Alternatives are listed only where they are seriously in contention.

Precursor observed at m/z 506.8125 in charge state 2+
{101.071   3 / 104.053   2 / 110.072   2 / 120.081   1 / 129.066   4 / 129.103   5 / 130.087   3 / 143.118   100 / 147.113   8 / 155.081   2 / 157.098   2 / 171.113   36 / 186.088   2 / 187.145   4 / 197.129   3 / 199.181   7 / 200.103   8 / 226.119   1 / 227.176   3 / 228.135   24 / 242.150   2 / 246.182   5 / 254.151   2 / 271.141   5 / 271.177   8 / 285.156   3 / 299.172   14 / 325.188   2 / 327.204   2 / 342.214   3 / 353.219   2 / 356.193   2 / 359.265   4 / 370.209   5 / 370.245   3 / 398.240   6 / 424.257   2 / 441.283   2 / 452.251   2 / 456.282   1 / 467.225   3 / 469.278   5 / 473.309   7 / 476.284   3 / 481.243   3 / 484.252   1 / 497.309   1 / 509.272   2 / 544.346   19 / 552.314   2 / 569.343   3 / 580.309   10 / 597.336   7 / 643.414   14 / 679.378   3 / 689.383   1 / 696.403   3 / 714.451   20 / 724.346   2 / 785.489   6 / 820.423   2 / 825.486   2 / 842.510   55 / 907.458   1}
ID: AVGAAVANLVK
Conf.: secure, 99%
Modifications: none; Formula: C45H81N13O13; Mass error: +2.7 ppm; Share of listed intensity explained: 81%; Protein match: Vinculin (LOC116293823, A0A6P8HPZ5); Residues: 45-55; Observed mass: 1011.610 Da
Peak labels: 101.07: internal GA-28, 129.07: internal GA, 129.10: y1-18, 130.09: y1-17, 143.12: a2, 147.11: y1, 157.10: internal VG, 171.11: b2, 186.09: internal AN, 200.10: internal GAA, 228.14: b3, 242.15: internal AAV, 246.18: y2, 271.18: a4, 285.16: internal VAN, 299.17: b4, 327.20: internal NLV, 342.21: a5, 356.19: internal AVAN, 359.27: y3, 370.21: b5, 398.24: internal VANL, 441.28: a6, 456.28: y4-17, 469.28: b6, 473.31: y4, 544.35: y5, 643.41: y6, 714.45: y7, 785.49: y8, 825.49: y9-17, 842.51: y9

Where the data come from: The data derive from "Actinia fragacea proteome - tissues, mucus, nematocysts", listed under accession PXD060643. Sample species: Actinia fragacea. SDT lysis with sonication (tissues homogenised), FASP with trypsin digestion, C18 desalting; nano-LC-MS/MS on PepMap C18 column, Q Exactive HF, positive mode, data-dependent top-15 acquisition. Recorded for this sample: extract: SDT buffer protein extract, trypsin digest. Digestion enzyme: trypsin. Instrument and fragmentation method: Q Exactive HF, HCD.